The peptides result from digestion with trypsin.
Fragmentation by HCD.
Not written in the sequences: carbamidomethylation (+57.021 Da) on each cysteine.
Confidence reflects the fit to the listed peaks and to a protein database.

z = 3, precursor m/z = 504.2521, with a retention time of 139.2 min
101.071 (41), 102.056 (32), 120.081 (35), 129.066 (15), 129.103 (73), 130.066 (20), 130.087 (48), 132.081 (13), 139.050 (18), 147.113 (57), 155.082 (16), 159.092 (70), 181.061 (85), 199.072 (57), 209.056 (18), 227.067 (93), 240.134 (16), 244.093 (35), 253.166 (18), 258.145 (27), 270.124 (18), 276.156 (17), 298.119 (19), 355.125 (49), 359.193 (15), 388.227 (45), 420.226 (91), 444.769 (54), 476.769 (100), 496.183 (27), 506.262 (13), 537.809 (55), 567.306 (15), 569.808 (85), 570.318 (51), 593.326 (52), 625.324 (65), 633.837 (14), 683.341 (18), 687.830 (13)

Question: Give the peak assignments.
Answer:
  147.113 y1+
  276.156 y2+
  683.341 y5+
  420.226 y6++
  476.769 y7++
  569.808 y8++
  633.837 y9++
  129.103 y1-H2O+
  130.087 y1-NH3+
  258.145 y2-H2O+
  359.193 y3-CH4SO+
  506.262 y4-CH4SO+
  388.227 y6-CH4SO++
  444.769 y7-CH4SO++
  537.809 y8-CH4SO++
  625.324 y9-NH3++
  227.067 b2-H2O+
  355.125 b3-H2O+
  102.056 a1+
  244.093 int(DQ)
  101.071 Imm-Q
  120.081 Imm-F
  159.092 Imm-W

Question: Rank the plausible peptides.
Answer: EDQWIRIFM[Oxidation]EK, probability 0.99

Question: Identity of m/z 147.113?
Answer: m/z 147.113 represents y1+, namely the last residue (K), charge 1+.